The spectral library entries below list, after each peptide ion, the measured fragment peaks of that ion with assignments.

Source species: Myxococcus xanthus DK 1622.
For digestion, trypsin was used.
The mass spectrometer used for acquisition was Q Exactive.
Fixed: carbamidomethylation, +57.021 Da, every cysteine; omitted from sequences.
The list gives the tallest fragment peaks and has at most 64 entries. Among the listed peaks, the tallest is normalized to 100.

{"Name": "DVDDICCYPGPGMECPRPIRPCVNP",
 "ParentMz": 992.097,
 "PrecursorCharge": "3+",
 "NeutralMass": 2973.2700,
 "mass_to_charge": [215.1028, 230.0574, 231.0592, 274.1192, 316.1468, 321.0685, 329.1917, 330.1300, 344.1466, 389.1454, 393.1226, 427.1400, 445.1565, 456.1360, 459.1724, 471.2032, 484.1322, 504.1773, 508.1501, 512.2304, 521.0837, 530.2468, 558.2410, 569.2353, 599.1580, 677.2404, 683.3482, 718.2684, 813.3961, 833.9252, 841.8992, 890.4255, 901.4169, 909.9327, 910.4263, 918.9363, 921.9604, 952.5071, 953.4972, 958.4501, 958.9501, 961.4855, 967.4632, 969.9974, 970.4981, 983.0032, 983.5007, 1000.4738, 1040.4913, 1041.3574, 1048.9965, 1071.9802, 1080.4874, 1120.5009, 1129.0106, 1151.9923, 1160.5012, 1163.5322, 1200.5190, 1209.0292, 1265.5660, 1323.0818, 1373.6434, 1380.6017],
 "int": [13, 1, 1, 1, 1, 5, 2, 6, 3, 2, 2, 1, 21, 1, 3, 1, 3, 2, 1, 2, 6, 4, 6, 1, 2, 2, 4, 2, 1, 4, 1, 7, 1, 2, 3, 16, 2, 2, 1, 1, 6, 1, 100, 1, 3, 1, 3, 2, 1, 1, 20, 1, 1, 1, 19, 2, 2, 1, 3, 35, 4, 2, 1, 3],
 "assignment": ["b2", "", "int(DD)", "", "", "int(CC)", "", "b3", "int(DDI)", "", "", "", "b4", "", "", "y4-H2O", "int(CCY)", "int(DDIC)", "", "", "", "a5", "b5", "y5-NH3", "", "", "y11++", "b6", "y13++", "", "y14++", "y15++", "", "y16-H2O++", "y16-NH3++", "y16++", "", "y8", "", "y17-H2O++", "y17-NH3++", "", "y17++", "", "", "", "", "", "y18-NH3++", "b8", "y18++", "", "", "y19-NH3++", "y19++", "", "", "", "y20-NH3++", "y20++", "y21++", "y22++", "", "y23++"]}
Est. probability: 0.99

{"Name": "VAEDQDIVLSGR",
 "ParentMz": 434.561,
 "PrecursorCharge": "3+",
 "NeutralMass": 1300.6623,
 "mass_to_charge": [90.0557, 97.2189, 102.0557, 112.0875, 116.0708, 120.0810, 129.1026, 134.0808, 136.0758, 143.1182, 158.0918, 171.0988, 171.1129, 173.0922, 175.1189, 185.1641, 192.1025, 201.0869, 201.1233, 203.1210, 213.1593, 215.1142, 216.6322, 227.0662, 227.3195, 232.1411, 244.0926, 245.0769, 251.0672, 266.1660, 284.1866, 300.1549, 302.1456, 316.1149, 319.1723, 319.2105, 322.1875, 342.0930, 355.1235, 359.1189, 359.2043, 373.1334, 397.2197, 414.2450, 415.1809, 415.2319, 432.2110, 432.2567, 470.1526, 472.2112, 488.1621, 513.3184, 514.3032, 531.3251, 542.1883, 543.2404, 559.1999, 613.2485, 637.3271, 640.2609, 644.4066, 658.2684, 672.2794, 759.4341],
 "int": [2, 2, 2, 4, 2, 5, 7, 7, 8, 14, 13, 2, 25, 2, 22, 13, 2, 7, 6, 4, 8, 8, 2, 4, 2, 10, 14, 2, 2, 2, 6, 7, 13, 5, 54, 2, 5, 5, 8, 10, 2, 2, 2, 5, 7, 4, 4, 100, 11, 2, 9, 2, 2, 76, 2, 7, 8, 2, 3, 3, 7, 26, 2, 2],
 "assignment": ["", "", "immonium E", "immonium R-NH3", "", "", "", "", "", "a2", "y1-NH3", "", "b2", "int(AE-CO)", "y1", "int(IV-CO)", "", "int(AE)", "int(LS)", "", "int(IV)", "y2-NH3", "y4++", "int(ED-H2O)", "", "y2", "int(DQ)", "int(ED)", "", "y5++", "", "b3", "y3-NH3", "int(AED)", "y3", "", "", "", "int(EDQ-H2O)", "int(DQD)", "", "int(EDQ)", "", "y4-H2O", "b4", "y4-NH3", "", "y4", "", "", "int(EDQD)", "y5-H2O", "y5-NH3", "y5", "", "b5", "", "", "", "b6-H2O", "y6", "b6", "", "y7"]}
Est. probability: 0.99

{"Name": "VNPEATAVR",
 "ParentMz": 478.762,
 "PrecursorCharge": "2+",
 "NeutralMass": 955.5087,
 "mass_to_charge": [66.5409, 66.5449, 70.0660, 72.0816, 74.0610, 84.0452, 84.0815, 86.0971, 87.0561, 101.0714, 101.1078, 102.0553, 110.0717, 112.0872, 115.0871, 120.0810, 129.1024, 130.0865, 136.0758, 141.1024, 143.0816, 143.1180, 147.1127, 157.1335, 158.0922, 169.0972, 171.1127, 171.1494, 175.1190, 185.1650, 186.1232, 197.0923, 199.1078, 199.1806, 201.1231, 213.1599, 214.1187, 227.1025, 257.1602, 298.1388, 306.1592, 324.1303, 333.1886, 345.2237, 363.2015, 372.2058, 373.1768, 412.1989, 430.1931, 444.2846, 446.2717, 499.2701, 500.2708, 517.3103, 519.2513, 543.3594, 646.3538, 648.2866, 672.3362, 730.3352, 742.4491, 743.4032, 745.3454, 829.4893],
 "int": [9, 6, 68, 100, 7, 7, 61, 82, 3, 8, 6, 6, 31, 4, 6, 5, 96, 6, 7, 5, 7, 8, 10, 8, 4, 18, 3, 10, 32, 10, 7, 16, 23, 15, 4, 4, 28, 23, 4, 6, 35, 5, 5, 4, 3, 49, 14, 4, 5, 3, 9, 7, 8, 33, 8, 5, 19, 6, 5, 6, 7, 50, 10, 13],
 "assignment": ["", "", "immonium P", "immonium V", "immonium T", "immonium E-H2O", "", "", "immonium N", "", "", "immonium E", "", "immonium R-NH3", "", "", "", "", "", "", "", "", "", "", "y1-NH3", "", "", "", "y1", "", "a2", "b2-NH3", "", "", "", "", "b2", "", "y2-NH3", "int(PEA)", "", "", "", "y3", "y7-H2O++", "y7++", "", "", "", "", "y4", "", "", "y5", "", "", "y6", "", "", "", "", "y7", "", ""]}
Est. probability: 0.99

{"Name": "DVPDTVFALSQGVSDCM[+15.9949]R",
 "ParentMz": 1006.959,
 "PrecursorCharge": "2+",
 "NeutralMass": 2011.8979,
 "mass_to_charge": [175.1192, 187.1079, 187.1444, 197.1286, 201.0869, 201.1229, 213.0863, 215.1381, 229.1188, 242.1498, 296.1237, 310.2142, 314.1348, 314.1701, 326.1728, 331.1606, 343.2029, 367.1960, 368.2638, 385.2076, 395.1913, 413.2021, 418.1855, 419.2419, 464.2130, 482.1862, 510.2153, 528.2324, 560.2754, 589.3087, 597.2173, 609.2858, 613.2990, 620.2476, 631.3062, 684.2424, 720.3441, 744.3994, 776.3306, 783.3105, 785.3889, 785.8908, 840.3353, 845.4084, 859.4101, 904.3918, 945.4751, 958.4960, 968.3943, 990.5172, 991.4313, 998.5090, 1009.4577, 1055.4229, 1104.5057, 1105.5270, 1168.5098, 1175.5468, 1239.5592, 1322.6097, 1386.6165, 1421.6746, 1485.6857, 1570.7701],
 "int": [63, 27, 13, 12, 11, 12, 64, 10, 35, 10, 83, 10, 93, 24, 9, 11, 11, 11, 14, 35, 45, 48, 9, 43, 10, 37, 11, 27, 14, 24, 12, 22, 15, 25, 40, 51, 13, 24, 45, 13, 10, 31, 62, 14, 15, 11, 10, 13, 29, 14, 75, 13, 14, 100, 49, 13, 52, 45, 52, 69, 94, 10, 12, 28],
 "assignment": ["y1", "a2", "", "", "", "", "", "", "", "", "int(PDT-H2O)", "", "int(PDT)", "", "", "", "", "", "", "", "", "int(VPDT)", "y3-CH4SO", "", "", "y3", "b5-H2O", "b5", "int(PDTVF)", "", "y4", "b6-H2O", "", "y5-CH4SO", "int(PDTVFA)", "y5", "", "", "", "y6", "", "", "y7", "b8", "", "y8-CH4SO", "", "b9", "y8", "", "y9-CH4SO", "", "", "y9", "y10-CH4SO", "", "y10", "y11-CH4SO", "y11", "y12-CH4SO", "y12", "", "y13", ""]}
Est. probability: 0.99

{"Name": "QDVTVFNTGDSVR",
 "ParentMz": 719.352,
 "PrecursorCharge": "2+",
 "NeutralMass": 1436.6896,
 "mass_to_charge": [101.0714, 120.0809, 129.1025, 136.0756, 147.1132, 155.0813, 159.0918, 173.1287, 175.1190, 181.0607, 183.1130, 198.0871, 199.0714, 201.1235, 216.0975, 218.1498, 226.0822, 227.0663, 228.1349, 244.0927, 274.1891, 280.1287, 282.1805, 297.1557, 298.1397, 315.1667, 325.1508, 326.1329, 343.1612, 361.2193, 382.1689, 391.1604, 397.2075, 399.1844, 408.1874, 409.1714, 426.1985, 427.1822, 444.2085, 480.2509, 497.2712, 507.2577, 508.2411, 525.2670, 526.2536, 533.2676, 634.3148, 689.8621, 701.3619, 701.8366, 702.3497, 710.3460, 731.3288, 748.3577, 877.4149, 878.4022, 895.4262, 994.4955, 1050.4843, 1051.5171, 1078.5104, 1095.5420, 1194.6118, 1309.6418],
 "int": [11, 4, 6, 4, 3, 2, 4, 12, 17, 6, 6, 9, 3, 9, 8, 3, 26, 11, 3, 50, 3, 6, 3, 4, 12, 4, 14, 11, 29, 28, 3, 3, 4, 3, 11, 40, 21, 22, 8, 5, 3, 3, 11, 7, 3, 11, 15, 8, 6, 4, 11, 23, 6, 34, 2, 10, 100, 35, 2, 3, 2, 52, 17, 6],
 "assignment": ["a1", "immonium F", "", "", "", "", "", "int(VT-CO)", "y1", "", "int(VT-H2O)", "", "", "int(VT)", "a2", "", "b2-H2O", "b2-NH3", "", "b2", "y2", "", "", "", "", "a3", "b3-H2O", "b3-NH3", "b3", "y3", "", "", "", "", "", "", "b4-H2O", "b4-NH3", "b4", "", "", "", "", "b5-H2O", "b5-NH3", "y5", "y6", "", "", "", "", "precursor-H2O++", "y7-NH3", "y7", "y8-H2O", "y8-NH3", "y8", "y9", "", "", "y10-NH3", "y10", "y11", "y12"]}
Est. probability: 0.99

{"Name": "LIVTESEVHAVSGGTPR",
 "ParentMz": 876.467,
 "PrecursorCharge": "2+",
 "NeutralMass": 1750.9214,
 "mass_to_charge": [129.1025, 136.0762, 147.1130, 159.0918, 175.1199, 187.0716, 199.1804, 201.1233, 223.1554, 227.1751, 243.1342, 251.1503, 255.1466, 261.1565, 272.1717, 312.1559, 316.1491, 326.2438, 361.2015, 403.3089, 409.2840, 424.2200, 441.2328, 473.1888, 487.2628, 508.2554, 517.2360, 553.2633, 574.2950, 600.2883, 615.2997, 616.3032, 666.3463, 673.3664, 713.8523, 730.3893, 744.4015, 754.3902, 754.8828, 763.3838, 772.4077, 824.4045, 858.4850, 867.4481, 881.4600, 952.3950, 953.4363, 980.5339, 1049.4727, 1079.5980, 1086.5004, 1109.5758, 1196.6046, 1197.6270, 1199.5861, 1325.6594, 1328.6367, 1329.6116, 1426.6824, 1427.7190, 1484.6572, 1501.7009, 1525.7739, 1661.7847],
 "int": [38, 29, 11, 10, 27, 10, 58, 13, 67, 98, 24, 99, 7, 30, 10, 7, 7, 9, 27, 7, 7, 10, 12, 7, 12, 11, 24, 13, 47, 8, 10, 25, 10, 27, 32, 8, 53, 12, 10, 55, 8, 7, 31, 10, 100, 8, 8, 29, 11, 9, 34, 9, 55, 10, 19, 29, 9, 9, 58, 22, 21, 13, 29, 10],
 "assignment": ["", "", "", "", "y1", "", "a2", "int(VT)", "", "b2", "", "", "y2-NH3", "", "y2", "", "int(SEV)", "b3", "", "", "b4-H2O", "", "y9++", "", "y5", "", "", "", "y6", "", "", "", "", "y7", "y14++", "", "y8", "b7-H2O", "y15-NH3++", "y15++", "b7", "", "", "", "y9", "", "", "y10", "", "", "", "y11", "y12", "", "", "y13", "", "", "y14", "", "", "", "y15", ""]}
Est. probability: 0.99